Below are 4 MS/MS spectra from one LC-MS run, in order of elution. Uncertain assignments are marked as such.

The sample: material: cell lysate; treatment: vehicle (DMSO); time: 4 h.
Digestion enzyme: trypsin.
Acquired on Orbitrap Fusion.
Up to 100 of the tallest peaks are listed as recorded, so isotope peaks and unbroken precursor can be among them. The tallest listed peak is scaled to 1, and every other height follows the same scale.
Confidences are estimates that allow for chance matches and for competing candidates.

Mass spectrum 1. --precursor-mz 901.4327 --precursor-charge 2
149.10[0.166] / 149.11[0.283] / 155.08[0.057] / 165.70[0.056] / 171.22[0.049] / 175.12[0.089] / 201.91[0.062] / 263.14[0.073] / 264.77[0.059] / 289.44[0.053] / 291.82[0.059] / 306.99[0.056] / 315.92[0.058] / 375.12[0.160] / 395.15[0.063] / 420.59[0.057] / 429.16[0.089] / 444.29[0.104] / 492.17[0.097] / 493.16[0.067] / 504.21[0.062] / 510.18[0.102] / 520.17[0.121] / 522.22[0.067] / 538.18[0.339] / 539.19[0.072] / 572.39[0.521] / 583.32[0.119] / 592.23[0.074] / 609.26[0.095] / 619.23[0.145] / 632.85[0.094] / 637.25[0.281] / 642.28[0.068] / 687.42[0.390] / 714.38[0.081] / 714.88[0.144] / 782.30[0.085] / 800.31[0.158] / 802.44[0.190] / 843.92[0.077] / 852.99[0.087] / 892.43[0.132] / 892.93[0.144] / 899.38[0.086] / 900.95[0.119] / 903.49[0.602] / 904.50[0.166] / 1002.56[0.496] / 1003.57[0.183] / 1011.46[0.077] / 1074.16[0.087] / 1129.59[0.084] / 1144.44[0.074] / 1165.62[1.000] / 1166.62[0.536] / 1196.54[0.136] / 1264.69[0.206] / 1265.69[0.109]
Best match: DGSDYVYVTDN(deam)KGVIR, 99%
Ion assignments: 175.12 = y1; 263.14 = internal YV; 375.12 = b4; 444.29 = y4; 510.18 = a5; 520.17 = b5-H2O; 538.18 = b5; 572.39 = y5; 583.32 = y10++; 609.26 = a6; 619.23 = b6-H2O; 632.85 = y11++; 637.25 = b6; 687.42 = y6; 714.38 = y12++; 782.30 = b7-H2O; 800.31 = b7; 802.44 = y7; 843.92 = y15++; 892.43 = precursor-H2O++; 892.93 = precursor-H2O++ 13C; 899.38 = b8; 903.49 = y8; 904.50 = y8 13C; 1002.56 = y9; 1003.57 = y9 13C; 1165.62 = y10; 1166.62 = y10 13C; 1264.69 = y11; 1265.69 = y11 13C

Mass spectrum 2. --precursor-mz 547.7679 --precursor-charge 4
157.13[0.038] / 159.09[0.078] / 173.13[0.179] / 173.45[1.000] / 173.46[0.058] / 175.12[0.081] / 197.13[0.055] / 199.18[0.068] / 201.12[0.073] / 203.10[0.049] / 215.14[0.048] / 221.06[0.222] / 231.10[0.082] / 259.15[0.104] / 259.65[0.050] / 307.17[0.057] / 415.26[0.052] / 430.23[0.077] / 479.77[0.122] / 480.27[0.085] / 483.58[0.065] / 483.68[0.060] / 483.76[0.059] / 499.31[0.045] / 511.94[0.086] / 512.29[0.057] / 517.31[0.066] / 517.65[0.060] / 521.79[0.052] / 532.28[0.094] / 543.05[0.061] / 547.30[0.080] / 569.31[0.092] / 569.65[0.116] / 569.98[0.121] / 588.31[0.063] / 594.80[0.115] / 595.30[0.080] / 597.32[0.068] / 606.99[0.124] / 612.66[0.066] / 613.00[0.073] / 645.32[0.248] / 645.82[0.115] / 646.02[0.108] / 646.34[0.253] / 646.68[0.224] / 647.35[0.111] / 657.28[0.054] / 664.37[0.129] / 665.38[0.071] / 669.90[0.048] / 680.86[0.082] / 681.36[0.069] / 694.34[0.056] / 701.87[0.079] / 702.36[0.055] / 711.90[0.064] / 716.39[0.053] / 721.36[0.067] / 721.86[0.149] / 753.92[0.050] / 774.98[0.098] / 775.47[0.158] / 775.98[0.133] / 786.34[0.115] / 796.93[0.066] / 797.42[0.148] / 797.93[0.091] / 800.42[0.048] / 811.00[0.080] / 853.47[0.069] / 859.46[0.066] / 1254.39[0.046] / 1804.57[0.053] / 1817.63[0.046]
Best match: GVHFDTELTADDLK(cm)DLANR, 35%; or anything else, 65%
Ion assignments: 175.12 = y1; 588.31 = y5; 594.80 = y10++; 595.30 = y10++ 13C; 645.32 = y11++; 645.82 = y11++ 13C; 701.87 = y12++; 786.34 = b7

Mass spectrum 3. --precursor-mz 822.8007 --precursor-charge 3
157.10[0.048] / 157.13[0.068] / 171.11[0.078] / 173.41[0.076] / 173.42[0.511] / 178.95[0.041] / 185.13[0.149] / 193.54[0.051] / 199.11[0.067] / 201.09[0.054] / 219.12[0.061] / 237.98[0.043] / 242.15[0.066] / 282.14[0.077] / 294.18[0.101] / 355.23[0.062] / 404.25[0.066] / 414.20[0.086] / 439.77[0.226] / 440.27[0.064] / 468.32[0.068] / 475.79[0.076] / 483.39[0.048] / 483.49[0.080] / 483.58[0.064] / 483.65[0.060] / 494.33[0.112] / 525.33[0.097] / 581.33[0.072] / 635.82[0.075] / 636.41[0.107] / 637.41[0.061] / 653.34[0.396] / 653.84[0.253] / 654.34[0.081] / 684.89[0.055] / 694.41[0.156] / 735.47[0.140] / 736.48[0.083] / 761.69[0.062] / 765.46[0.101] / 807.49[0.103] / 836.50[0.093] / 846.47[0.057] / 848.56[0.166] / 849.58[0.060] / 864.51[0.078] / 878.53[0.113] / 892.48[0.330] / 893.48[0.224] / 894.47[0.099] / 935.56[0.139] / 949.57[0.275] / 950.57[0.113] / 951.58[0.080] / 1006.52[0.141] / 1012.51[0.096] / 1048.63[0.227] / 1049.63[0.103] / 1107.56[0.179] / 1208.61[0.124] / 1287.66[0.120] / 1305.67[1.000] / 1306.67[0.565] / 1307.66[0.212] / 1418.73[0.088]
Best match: IAEPIGLIAAVIPTTNPTS(fo)TAIFK, 55%; or IAEPIGLIAAVIPTTNPTST(fo)AIFK, 15%; or IAEPIGLIAAVIPTTNPT(fo)STAIFK, 15%
The peaks do not settle the modification site.
Ion assignments, taking the likeliest candidate: 157.13 = a2; 171.11 = internal IG; 185.13 = b2; 199.11 = internal PT; 201.09 = internal AE; 242.15 = internal AAV; 294.18 = y2; 355.23 = internal GLIA; 414.20 = internal PTTN; 494.33 = internal PIGLI; 581.33 = b6; 653.34 = y12++; 653.84 = y12++ 13C; 654.34 = y12++ 13C2; 694.41 = b7; 807.49 = b8; 878.53 = b9; 892.48 = y8; 893.48 = y8 13C; 894.47 = y8 13C2; 949.57 = b10; 950.57 = b10 13C; 951.58 = b10 13C2; 1006.52 = y9; 1048.63 = b11; 1049.63 = b11 13C; 1107.56 = y10; 1208.61 = y11; 1287.66 = y12-H2O; 1305.67 = y12; 1306.67 = y12 13C; 1307.66 = y12 13C2; 1418.73 = y13

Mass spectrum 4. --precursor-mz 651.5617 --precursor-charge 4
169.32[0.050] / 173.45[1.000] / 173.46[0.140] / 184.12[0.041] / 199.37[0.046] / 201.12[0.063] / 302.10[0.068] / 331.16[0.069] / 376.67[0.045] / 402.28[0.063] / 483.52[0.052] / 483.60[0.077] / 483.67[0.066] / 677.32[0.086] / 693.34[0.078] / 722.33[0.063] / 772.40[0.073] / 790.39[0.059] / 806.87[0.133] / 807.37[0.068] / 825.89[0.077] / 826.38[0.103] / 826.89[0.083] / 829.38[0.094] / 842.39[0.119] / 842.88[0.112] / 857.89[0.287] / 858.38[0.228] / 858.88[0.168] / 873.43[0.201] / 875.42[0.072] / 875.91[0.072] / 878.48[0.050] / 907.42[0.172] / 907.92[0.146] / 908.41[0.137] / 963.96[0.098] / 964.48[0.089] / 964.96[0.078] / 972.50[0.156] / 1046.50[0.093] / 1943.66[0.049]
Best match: VGEDIYIVGVDALTEAVQNVM(ox)EGK with a calcium ion in place of two protons (+37.947 Da) (unlocalised), 40%; or anything else, 60%
Ion assignments: 302.10 = internal GED; 677.32 = b6; 722.33 = y13++; 772.40 = b7-H2O; 790.39 = b7; 829.38 = y15++; 857.89 = y16++; 858.38 = y16++ 13C; 858.88 = y16++ 13C2; 875.42 = y17-CH4SO++; 875.91 = y17-CH4SO++ 13C; 907.42 = y17++; 907.92 = y17++ 13C; 908.41 = y17++ 13C2; 963.96 = y18++